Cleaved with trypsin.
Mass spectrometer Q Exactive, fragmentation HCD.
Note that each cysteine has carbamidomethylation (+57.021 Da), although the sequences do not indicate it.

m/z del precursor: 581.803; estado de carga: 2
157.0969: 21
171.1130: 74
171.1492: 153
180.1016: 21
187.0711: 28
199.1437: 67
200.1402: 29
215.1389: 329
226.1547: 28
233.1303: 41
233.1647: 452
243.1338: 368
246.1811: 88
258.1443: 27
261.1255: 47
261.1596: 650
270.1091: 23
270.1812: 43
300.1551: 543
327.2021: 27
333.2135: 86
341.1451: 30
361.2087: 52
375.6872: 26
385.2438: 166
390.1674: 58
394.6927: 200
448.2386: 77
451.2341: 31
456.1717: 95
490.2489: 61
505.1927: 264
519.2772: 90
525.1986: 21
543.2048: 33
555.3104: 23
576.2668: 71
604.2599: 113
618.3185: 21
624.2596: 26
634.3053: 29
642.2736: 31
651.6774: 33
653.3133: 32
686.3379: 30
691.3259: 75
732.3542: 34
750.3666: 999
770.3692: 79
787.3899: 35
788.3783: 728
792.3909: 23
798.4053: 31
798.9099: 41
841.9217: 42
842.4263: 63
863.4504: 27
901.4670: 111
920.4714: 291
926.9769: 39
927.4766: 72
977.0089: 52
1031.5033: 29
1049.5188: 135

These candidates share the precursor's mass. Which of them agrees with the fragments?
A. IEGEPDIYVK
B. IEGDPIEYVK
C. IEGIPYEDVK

Chosen: C (IEGIPYEDVK). Matched b and y ion counts: 6 for A, 6 for B and 11 for C.

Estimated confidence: 99%
Peak labels:
215.1389  a2
243.1338  b2
246.1811  y2
300.1551  b3
361.2087  y3
375.6872  y6++
390.1674  PYE internal
490.2489  y4
505.1927  PYED internal
604.2599  PYEDV internal
653.3133  y5
732.3542  y6-H2O
750.3666  y6
863.4504  y7
920.4714  y8
1031.5033  y9-H2O
1049.5188  y9